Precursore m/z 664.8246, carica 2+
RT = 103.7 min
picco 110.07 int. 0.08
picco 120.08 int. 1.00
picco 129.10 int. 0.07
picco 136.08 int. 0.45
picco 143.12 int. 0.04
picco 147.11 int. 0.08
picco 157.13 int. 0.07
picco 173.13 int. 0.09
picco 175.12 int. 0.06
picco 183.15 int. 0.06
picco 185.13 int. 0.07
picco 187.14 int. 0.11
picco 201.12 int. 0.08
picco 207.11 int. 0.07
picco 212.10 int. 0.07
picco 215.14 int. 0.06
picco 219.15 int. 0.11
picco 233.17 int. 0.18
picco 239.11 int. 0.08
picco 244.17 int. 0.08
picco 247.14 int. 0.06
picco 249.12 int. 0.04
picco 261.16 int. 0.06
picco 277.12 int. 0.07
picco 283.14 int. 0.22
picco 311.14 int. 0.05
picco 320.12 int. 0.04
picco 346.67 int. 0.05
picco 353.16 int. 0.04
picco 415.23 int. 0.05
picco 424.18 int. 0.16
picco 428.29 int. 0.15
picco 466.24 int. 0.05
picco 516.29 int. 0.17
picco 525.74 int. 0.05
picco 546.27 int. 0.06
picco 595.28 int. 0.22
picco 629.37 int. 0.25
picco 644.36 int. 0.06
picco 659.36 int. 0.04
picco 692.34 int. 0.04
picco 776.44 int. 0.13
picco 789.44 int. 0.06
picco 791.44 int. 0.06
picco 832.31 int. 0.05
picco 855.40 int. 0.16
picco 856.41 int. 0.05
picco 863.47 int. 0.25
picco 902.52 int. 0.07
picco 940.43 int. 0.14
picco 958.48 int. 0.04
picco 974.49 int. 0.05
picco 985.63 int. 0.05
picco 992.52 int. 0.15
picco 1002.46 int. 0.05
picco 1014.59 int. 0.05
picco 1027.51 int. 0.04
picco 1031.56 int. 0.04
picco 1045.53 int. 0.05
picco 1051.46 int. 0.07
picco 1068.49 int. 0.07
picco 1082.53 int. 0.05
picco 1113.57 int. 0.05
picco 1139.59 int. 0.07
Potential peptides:
1. FLQC(mmts)FTDPLAK, 0.99
Formula: C61H93N13O16S2
Theoretical neutral mass: 1327.6305 Da
Error: +3.1 ppm
Bonds covered: 6 of 10
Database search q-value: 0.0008
Measured neutral mass: 1327.635 Da
Residues whose order the peaks leave open: F1-L2, T6-D7, P8-A10
Peak labels: y1 at 147.11; y4 at 428.29; y6 at 644.36; y7 at 791.44; y8 at 940.43; y9 at 1068.49; b2 at 261.16; y1-18 at 129.10; y2-17 at 201.12; y9-17 at 1051.46; y9-18(2+) at 525.74; a2 at 233.17; F immonium at 120.08

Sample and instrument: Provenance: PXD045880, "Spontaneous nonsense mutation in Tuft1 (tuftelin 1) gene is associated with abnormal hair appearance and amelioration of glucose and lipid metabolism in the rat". Sample from Rattus norvegicus. Conditions of this sample: strain: BXH6 recombinant inbred; material: liver; genotype: Tuft1 nonsense mutant. Proteins were subjected to digestion with trypsin. Spectra were recorded on Orbitrap Exploris 480 using HCD fragmentation.